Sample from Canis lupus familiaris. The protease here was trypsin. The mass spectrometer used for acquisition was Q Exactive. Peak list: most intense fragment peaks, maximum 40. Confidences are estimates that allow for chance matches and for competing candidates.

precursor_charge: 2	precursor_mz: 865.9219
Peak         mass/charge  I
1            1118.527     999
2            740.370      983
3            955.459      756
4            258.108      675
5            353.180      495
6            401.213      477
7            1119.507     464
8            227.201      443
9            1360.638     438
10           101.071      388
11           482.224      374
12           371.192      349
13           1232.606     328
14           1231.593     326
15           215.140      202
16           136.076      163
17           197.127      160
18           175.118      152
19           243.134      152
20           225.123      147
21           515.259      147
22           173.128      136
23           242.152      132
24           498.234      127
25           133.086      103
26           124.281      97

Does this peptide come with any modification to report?
None.

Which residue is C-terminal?
The residue is arginine (R).

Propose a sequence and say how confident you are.
ELQELYTNPQNPER
Match probability: 0.99

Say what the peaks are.
101.071 Imm-Q, 136.076 Imm-Y, 175.118 y1, 215.140 a2, 225.123 b2-H2O, 242.152 internal LQ, 243.134 b2, 258.108 internal QE, 353.180 b3-H2O, 371.192 b3, 401.213 y3, 482.224 b4-H2O, 498.234 y4-NH3, 515.259 y4, 740.370 y6, 955.459 y8, 1118.527 y9, 1231.593 y10, 1232.606 y10 iso1, 1360.638 y11

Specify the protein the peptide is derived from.
P-type domain-containing protein (A0A8C0QKH2), residues 1371 to 1384; number of other genes with the same peptide: 7.

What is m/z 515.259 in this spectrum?
m/z: 515.259 | Ion: y4 | Description: the last 4 residues (NPER), charge 1+

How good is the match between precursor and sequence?
The calculated value is m/z 865.9208, and the resulting error is +1.2 ppm.